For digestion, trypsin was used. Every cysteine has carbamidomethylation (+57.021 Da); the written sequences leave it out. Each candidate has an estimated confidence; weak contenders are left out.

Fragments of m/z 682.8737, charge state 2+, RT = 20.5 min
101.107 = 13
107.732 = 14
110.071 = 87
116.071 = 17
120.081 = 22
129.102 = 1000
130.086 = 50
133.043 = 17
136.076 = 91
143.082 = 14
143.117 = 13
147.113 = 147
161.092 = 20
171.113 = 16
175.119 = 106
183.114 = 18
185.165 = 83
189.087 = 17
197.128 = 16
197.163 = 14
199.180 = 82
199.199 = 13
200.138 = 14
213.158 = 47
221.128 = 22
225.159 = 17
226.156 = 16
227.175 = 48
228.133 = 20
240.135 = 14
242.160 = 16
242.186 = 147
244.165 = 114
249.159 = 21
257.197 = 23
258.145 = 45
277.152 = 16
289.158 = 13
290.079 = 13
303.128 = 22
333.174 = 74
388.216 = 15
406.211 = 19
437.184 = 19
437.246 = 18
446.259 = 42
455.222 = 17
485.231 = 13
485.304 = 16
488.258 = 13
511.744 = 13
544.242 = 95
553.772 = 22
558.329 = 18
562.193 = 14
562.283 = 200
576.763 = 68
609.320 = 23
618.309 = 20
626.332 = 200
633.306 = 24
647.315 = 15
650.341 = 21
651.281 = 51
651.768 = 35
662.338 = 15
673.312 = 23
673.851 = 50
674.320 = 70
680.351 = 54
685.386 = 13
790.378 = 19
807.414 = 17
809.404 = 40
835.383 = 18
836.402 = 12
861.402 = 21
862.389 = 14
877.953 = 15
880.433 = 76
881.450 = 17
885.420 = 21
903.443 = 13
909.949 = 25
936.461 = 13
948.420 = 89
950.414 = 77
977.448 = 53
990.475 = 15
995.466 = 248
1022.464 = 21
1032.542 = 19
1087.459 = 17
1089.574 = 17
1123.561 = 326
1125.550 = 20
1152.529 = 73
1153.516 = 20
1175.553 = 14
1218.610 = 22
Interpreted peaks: 101.107 imm. K | 129.102 y1-H2O | 130.086 y1-NH3 | 136.076 imm. Y | 147.113 y1 | 225.159 b2-NH3 | 242.186 b2 | 258.145 y2-H2O | 333.174 y3 | 446.259 y4 | 485.304 b4 | 553.772 y10-NH3++ | 562.283 y10++ | 609.320 y5 | 626.332 y11++ | 680.351 y6 | 685.386 b6 | 809.404 y7 | 880.433 y8 | 977.448 y9-H2O | 995.466 y9 | 1123.561 y10
Proposed peptide: LKKDAEAYLGEK
Conf.: firm
Matched intensity: 56%
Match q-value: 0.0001
Observed mass: 1363.733 Da